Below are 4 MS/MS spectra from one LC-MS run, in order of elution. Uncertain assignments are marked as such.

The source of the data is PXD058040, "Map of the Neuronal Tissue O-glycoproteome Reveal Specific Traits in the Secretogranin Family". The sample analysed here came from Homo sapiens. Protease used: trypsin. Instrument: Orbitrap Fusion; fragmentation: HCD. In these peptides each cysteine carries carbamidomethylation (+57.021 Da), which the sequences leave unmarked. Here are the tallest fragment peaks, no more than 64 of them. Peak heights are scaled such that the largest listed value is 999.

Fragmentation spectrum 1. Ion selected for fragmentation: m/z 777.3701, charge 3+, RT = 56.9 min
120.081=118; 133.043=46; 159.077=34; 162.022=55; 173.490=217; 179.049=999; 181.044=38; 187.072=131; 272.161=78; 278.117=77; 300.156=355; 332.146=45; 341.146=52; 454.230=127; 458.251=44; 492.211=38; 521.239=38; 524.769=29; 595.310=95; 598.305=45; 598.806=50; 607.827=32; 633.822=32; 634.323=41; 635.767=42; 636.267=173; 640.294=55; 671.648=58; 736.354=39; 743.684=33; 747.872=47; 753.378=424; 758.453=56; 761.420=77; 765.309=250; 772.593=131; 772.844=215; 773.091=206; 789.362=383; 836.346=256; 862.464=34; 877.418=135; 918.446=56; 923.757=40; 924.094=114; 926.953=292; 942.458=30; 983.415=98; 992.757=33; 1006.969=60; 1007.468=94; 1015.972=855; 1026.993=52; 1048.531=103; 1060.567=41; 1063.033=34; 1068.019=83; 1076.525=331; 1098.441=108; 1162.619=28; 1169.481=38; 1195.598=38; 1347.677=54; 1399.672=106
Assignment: DAIPENLPPLTADFAEDKDVC, firm
Peak annotations: 120.081 imm F | 133.043 imm C(cam) | 159.077 a2 | 179.049 y1 | 187.072 b2 | 272.161 a3 | 278.117 y2 | 300.156 b3 | 341.146 int PEN | 454.230 int IPEN | 492.211 y8++ | 521.239 y4 | 595.310 int PPLTAD | 635.767 y11++ | 636.267 y5 | 640.294 b6 | 736.354 b7-NH3 | 753.378 b7 | 765.309 y6 | 789.362 y14++ | 836.346 y7 | 983.415 y8 | 1006.969 y18-H2O++ | 1007.468 y18-NH3++ | 1015.972 y18++ | 1026.993 b19++ | 1060.567 b10 | 1068.019 b20-NH3++ | 1076.525 b20++ | 1098.441 y9 | 1169.481 y10 | 1347.677 b13

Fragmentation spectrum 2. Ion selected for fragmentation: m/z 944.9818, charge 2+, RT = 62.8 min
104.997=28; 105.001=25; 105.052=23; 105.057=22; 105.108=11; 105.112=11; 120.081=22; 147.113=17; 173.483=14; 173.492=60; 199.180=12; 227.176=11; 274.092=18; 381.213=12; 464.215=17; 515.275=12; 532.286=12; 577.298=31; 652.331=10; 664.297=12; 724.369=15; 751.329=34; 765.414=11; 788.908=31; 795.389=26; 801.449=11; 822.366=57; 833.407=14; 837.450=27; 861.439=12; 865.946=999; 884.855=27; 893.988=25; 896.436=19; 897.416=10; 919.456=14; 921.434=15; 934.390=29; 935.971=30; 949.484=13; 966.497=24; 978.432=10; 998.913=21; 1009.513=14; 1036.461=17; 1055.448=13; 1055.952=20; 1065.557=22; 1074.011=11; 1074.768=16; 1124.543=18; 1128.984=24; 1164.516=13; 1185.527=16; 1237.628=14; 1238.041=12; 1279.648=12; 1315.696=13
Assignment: SAPGPLELDLTGDLESFK, firm
Peak annotations: 120.081 imm F | 147.113 y1 | 381.213 y3 | 652.331 b7 | 765.414 b8 | 788.908 y14++ | 795.389 y7 | 865.946 y16++ | 896.436 y8 | 935.971 precursor-H2O++ | 1009.513 y9 | 1124.543 y10 | 1237.628 y11

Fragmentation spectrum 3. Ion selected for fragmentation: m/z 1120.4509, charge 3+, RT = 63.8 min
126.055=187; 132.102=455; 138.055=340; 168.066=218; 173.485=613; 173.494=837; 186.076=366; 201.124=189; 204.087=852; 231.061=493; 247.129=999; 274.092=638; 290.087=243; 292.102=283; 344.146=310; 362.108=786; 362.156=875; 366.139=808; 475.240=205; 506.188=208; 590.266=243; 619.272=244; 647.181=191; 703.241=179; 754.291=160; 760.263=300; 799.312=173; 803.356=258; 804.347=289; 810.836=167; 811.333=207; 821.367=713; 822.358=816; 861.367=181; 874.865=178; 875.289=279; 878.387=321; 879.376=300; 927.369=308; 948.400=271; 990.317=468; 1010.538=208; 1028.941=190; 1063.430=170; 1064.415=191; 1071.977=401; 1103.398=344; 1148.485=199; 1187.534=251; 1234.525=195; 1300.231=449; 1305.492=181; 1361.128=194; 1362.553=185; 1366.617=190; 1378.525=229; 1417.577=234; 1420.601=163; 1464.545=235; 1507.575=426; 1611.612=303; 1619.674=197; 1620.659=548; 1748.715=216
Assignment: IN(deam)ETDTFGPGDDDEIQFDDIGDDDEDIDDI, tentative
Peak annotations: 132.102 y1 | 201.124 a2 | 247.129 y2 | 344.146 y3-H2O | 362.156 y3 | 475.240 y4 | 506.188 int QFDD | 590.266 y5 | 804.347 b7-H2O | 822.358 b7 | 861.367 b8-H2O | 879.376 b8 | 1103.398 y10-H2O | 1148.485 b11 | 1378.525 b13 | 1464.545 y13 | 1507.575 b14 | 1611.612 y14 | 1620.659 b15 | 1748.715 b16

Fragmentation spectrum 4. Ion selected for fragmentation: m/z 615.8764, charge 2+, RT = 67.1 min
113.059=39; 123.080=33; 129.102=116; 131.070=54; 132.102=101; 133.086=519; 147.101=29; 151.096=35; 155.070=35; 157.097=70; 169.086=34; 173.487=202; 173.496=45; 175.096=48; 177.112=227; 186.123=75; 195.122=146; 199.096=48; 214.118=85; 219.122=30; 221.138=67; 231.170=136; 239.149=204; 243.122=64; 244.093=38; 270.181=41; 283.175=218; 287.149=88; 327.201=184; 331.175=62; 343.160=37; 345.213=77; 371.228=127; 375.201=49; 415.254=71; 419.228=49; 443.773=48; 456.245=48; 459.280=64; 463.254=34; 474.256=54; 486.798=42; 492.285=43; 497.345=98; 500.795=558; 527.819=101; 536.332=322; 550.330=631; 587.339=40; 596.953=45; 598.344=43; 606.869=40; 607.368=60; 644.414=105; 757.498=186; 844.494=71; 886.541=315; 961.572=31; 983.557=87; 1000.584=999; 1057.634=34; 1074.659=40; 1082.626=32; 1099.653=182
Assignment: GVLKVFLENVI, firm
Peak annotations: 129.102 a2 | 132.102 y1 | 157.097 b2 | 186.123 int NV-CO | 214.118 int NV | 231.170 y2 | 244.093 int EN | 270.181 b3 | 327.201 y3-H2O | 343.160 int ENV | 345.213 y3 | 443.773 b8++ | 456.245 y4-H2O | 474.256 y4 | 492.285 b9-NH3++ | 497.345 b5 | 500.795 b9++ | 550.330 b10++ | 587.339 y5 | 606.869 precursor-H2O++ | 607.368 precursor-NH3++ | 644.414 b6 | 757.498 b7 | 886.541 b8 | 961.572 y8 | 983.557 b9-NH3 | 1000.584 b9 | 1057.634 y9-NH3 | 1074.659 y9 | 1082.626 b10-NH3 | 1099.653 b10